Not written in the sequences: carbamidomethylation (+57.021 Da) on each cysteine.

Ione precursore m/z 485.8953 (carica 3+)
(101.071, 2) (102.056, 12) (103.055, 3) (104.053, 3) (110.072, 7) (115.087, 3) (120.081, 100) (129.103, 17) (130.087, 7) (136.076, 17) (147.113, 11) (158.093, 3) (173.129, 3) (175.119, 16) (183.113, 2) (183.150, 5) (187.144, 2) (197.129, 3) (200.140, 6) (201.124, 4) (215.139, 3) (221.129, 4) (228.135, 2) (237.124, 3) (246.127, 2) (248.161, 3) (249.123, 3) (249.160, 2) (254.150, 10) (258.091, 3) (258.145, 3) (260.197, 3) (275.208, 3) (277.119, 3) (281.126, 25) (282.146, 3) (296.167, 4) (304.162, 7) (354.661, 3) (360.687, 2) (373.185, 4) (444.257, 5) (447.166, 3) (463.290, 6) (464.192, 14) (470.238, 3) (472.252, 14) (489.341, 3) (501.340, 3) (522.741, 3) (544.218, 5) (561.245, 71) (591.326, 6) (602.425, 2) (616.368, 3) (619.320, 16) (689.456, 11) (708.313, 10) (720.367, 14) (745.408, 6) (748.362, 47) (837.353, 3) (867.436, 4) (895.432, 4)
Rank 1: SREVFEFPCER - almost certain
Modifications: only the fixed ones | Calculated mass: 1454.6612 Da | Matched intensity: 68% | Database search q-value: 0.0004 | Protein match: Uncharacterized protein LOC116306425 isoform X1 (LOC116306425, A0A6P8IYU9) | Position in protein: 113-123 | Neutral mass: 1454.664 Da
Interpreted peaks: 175.119 = y1, 304.162 = y2, 464.192 = y3, 561.245 = y4, 281.126 = y4 2+, 708.313 = y5, 354.661 = y5 2+, 837.353 = y6, 373.185 = b3, 472.252 = b4, 619.320 = b5, 748.362 = b6, 895.432 = b7, 158.093 = y1-NH3, 447.166 = y3-NH3, 544.218 = y4-NH3, 444.257 = a4, 591.326 = a5, 720.367 = a6, 867.436 = a7, 249.123 = int(FE-CO), 258.091 = int(PC), 277.119 = int(FE), 102.056 = imm. E, 120.081 = imm. F

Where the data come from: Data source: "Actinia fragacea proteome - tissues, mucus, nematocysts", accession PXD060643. Species: Actinia fragacea. Sample conditions: extract: SDT buffer protein extract, trypsin digest. The protease here was trypsin. The measurements used Q Exactive HF as the mass spectrometer and HCD for fragmentation.